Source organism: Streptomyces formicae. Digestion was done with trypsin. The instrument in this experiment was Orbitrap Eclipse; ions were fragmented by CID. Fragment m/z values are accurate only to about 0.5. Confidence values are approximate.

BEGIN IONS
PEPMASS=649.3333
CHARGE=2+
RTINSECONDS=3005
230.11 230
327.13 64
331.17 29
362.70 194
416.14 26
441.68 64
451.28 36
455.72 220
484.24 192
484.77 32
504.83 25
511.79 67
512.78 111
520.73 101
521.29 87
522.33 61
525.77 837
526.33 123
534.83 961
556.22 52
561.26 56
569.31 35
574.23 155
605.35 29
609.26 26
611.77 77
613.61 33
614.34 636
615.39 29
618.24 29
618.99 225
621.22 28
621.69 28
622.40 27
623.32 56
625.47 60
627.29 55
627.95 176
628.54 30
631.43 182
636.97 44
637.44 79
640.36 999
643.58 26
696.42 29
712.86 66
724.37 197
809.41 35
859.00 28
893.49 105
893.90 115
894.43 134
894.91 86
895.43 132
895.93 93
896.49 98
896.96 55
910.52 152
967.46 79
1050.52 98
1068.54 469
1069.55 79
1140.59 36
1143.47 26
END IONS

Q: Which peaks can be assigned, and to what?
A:
ion	m/z
y3 +PGG	230.11
y4 +T	331.17
y6 +WG	574.23
b5	724.37
b5(2+)	362.70
b6 +W	910.52
b6(2+)	455.72
b7 +G	967.46
b7(2+)	484.24
b8 +T	1068.54
b8(2+)	534.83
y6-H2O	556.22
y7-H2O	627.29
b8-H2O	1050.52
b8-H2O(2+)	525.77
a4	625.47
a5	696.42
parent-H2O(2+)	640.36
b8 13C	1069.55

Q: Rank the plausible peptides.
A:
- (+304.21)-GGPHAWGTPGG (prob. 0.98)

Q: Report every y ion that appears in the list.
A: y3, y4 and y6.

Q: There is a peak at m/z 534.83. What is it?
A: The peak at m/z 534.83 comes from b8(2+), that is, the first 8 residues (GGPHAWGT), charge 2+.